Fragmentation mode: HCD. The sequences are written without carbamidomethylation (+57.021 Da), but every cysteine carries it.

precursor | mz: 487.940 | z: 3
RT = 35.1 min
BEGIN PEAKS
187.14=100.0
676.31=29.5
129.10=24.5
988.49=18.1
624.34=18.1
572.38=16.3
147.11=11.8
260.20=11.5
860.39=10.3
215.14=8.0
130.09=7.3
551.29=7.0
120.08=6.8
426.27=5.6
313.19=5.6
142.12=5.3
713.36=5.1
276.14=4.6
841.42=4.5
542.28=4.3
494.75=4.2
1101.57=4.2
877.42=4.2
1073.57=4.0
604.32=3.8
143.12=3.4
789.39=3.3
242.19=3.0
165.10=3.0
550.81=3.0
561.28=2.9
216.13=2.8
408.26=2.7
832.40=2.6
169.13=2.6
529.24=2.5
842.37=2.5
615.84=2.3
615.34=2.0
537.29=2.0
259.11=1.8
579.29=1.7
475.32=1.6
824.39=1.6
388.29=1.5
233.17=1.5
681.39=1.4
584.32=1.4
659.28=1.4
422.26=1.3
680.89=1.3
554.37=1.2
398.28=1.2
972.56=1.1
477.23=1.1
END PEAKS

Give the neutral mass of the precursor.
First m/z − 1.00728, then × 3: 1460.798 Da.

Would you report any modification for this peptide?
No.

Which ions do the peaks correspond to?
147.11 = y1 | 260.20 = y2 | 388.29 = y3 | 475.32 = y4 | 572.38 = y5 | 422.26 = y7++ | 550.81 = y9++ | 624.34 = y10++ | 680.89 = y11++ | 215.14 = b2 | 129.10 = y1-H2O | 130.09 = y1-NH3 | 242.19 = y2-H2O | 554.37 = y5-H2O | 615.34 = y10-H2O++ | 187.14 = a2 | 216.13 = int(SK) | 276.14 = int(FQ) | 313.19 = int(PSK) | 426.27 = int(PSKI) | 529.24 = int(QERD) | 561.28 = int(FQER) | 120.08 = F immonium | 615.84 = y10-H2O++ isotope | 681.39 = y11++ isotope

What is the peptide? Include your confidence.
1. TIFQERDPSKIK (prob. 99%)

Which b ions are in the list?
b2.

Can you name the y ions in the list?
y1, y2, y3, y4, y5, y7, y9, y10 and y11.

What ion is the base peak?
m/z 187.14: a2, the first 2 residues (TI), charge 1+, minus CO.